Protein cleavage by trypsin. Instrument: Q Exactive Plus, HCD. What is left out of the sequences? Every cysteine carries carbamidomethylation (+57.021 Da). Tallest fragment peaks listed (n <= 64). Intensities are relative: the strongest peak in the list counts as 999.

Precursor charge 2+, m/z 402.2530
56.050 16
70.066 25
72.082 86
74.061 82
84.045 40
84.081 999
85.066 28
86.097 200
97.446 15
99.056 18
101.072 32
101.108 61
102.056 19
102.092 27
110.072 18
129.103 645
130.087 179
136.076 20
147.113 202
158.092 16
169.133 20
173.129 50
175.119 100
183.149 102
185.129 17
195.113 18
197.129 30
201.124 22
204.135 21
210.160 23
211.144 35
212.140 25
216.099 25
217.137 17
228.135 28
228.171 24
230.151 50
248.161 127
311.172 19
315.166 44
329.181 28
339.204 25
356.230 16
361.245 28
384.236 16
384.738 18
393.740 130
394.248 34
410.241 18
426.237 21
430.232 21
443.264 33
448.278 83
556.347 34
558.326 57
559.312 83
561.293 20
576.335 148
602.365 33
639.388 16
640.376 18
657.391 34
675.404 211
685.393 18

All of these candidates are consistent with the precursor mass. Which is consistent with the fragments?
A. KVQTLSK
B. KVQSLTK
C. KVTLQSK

Answer: B
Matched b and y ions: 7 for A, 11 for B and 5 for C.

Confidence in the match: 99%
Peak labels: y_1 (147.113); y_2 (248.161); y_3 (361.245); y_4 (448.278); y_5 (576.335); y_6 (675.404); b_2 (228.171); b_3 (356.230); b_4 (443.264); b_5 (556.347); b_6 (657.391); y_1-H2O (129.103); y_1-NH3 (130.087); y_2-H2O (230.151); y_5-H2O (558.326); y_5-NH3 (559.312); b_2-H2O (210.160); b_2-NH3 (211.144); b_3-NH3 (339.204); b_4-NH3 (426.237); b_6-H2O (639.388); a_1 (101.108); prec-NH3++ (393.740); internal SL-CO (173.129); internal SL (201.124); internal QS (216.099); internal VQ (228.135); internal QSL-H2O (311.172); internal VQS (315.166); internal QSL (329.181); internal QSLT (430.232); V immonium (72.082); T immonium (74.061); Q-NH3 immonium (84.045); K-NH3 immonium (84.081); L/I immonium (86.097); Q immonium (101.072)